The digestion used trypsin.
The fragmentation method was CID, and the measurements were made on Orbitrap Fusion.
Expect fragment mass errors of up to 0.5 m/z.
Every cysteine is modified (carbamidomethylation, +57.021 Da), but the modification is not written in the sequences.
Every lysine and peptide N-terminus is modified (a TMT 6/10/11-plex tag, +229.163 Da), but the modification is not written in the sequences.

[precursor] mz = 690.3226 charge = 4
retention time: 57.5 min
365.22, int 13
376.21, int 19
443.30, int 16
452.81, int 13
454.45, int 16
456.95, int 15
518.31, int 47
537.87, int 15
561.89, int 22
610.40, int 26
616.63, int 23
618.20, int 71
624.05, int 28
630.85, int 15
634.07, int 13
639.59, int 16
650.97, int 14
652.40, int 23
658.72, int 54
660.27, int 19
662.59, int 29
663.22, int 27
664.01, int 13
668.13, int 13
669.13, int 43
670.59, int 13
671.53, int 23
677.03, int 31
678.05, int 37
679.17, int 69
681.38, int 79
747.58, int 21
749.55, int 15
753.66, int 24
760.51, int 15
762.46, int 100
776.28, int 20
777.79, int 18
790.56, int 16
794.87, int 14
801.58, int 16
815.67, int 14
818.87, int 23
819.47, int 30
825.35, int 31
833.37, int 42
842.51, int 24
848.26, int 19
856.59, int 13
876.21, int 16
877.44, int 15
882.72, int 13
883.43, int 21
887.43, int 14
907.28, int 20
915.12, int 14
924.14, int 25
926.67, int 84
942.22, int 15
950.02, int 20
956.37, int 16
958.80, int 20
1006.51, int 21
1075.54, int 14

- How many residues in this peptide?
  The peptide has 21 residues.

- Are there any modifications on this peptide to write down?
  None to report.

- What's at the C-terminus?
  Residue: arginine (R).

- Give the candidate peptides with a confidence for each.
  SLDDSCSQLTSFLYSFCQQSR
Chance of being right: 99%

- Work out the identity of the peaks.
  518.31 -> y4, 678.05 -> y5, 825.35 -> y6, 1075.54 -> y8, 762.46 -> y12^2+, 818.87 -> y13^2+, 926.67 -> y15^2+, 1006.51 -> y16^2+, 907.28 -> b6, 669.13 -> b10^2+, 842.51 -> b13^2+, 924.14 -> b14^2+, 833.37 -> b13-18^2+, 660.27 -> b4 or y5-18

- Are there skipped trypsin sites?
  The peptide contains none.